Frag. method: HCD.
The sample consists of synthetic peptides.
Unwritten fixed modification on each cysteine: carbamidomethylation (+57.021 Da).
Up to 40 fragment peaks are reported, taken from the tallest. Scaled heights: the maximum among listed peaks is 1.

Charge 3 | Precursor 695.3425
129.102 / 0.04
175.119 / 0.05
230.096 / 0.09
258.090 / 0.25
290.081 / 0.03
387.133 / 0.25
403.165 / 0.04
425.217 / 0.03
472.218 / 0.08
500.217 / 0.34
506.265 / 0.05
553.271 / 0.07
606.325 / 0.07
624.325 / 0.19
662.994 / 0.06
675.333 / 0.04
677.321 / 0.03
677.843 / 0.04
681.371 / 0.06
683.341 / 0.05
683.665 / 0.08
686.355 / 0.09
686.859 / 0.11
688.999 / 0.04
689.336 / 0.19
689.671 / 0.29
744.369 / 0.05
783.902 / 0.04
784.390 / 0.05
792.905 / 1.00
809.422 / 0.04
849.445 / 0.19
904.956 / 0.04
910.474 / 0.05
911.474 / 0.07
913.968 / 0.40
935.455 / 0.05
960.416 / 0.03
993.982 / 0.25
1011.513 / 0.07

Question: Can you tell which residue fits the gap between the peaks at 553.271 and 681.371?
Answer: Gap: 128.100 | Match: lysine (K) | Residue mass: 128.095

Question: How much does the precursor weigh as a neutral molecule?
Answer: The neutral mass is 2083.006 Da, from (m/z − 1.00728) × 3.

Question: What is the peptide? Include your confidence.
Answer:
* PCEIPFESLTTQKQSYR | 99%

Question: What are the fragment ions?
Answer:
- 175.119: y1
- 230.096: a2
- 258.090: b2
- 290.081: int(CE)
- 387.133: b3
- 403.165: int(CEI)
- 425.217: y3
- 500.217: b4
- 506.265: y8++
- 553.271: y4
- 606.325: y10++
- 662.994: y16+++
- 675.333: int(PFESLT)
- 681.371: y5
- 689.336: parent-H2O+++
- 689.671: parent-NH3+++
- 783.902: y13-H2O++
- 784.390: y13-NH3++
- 792.905: y13++
- 809.422: y6
- 849.445: y14++
- 904.956: y15-H2O++
- 910.474: y7
- 913.968: y15++
- 960.416: b8
- 993.982: y16++
- 1011.513: y8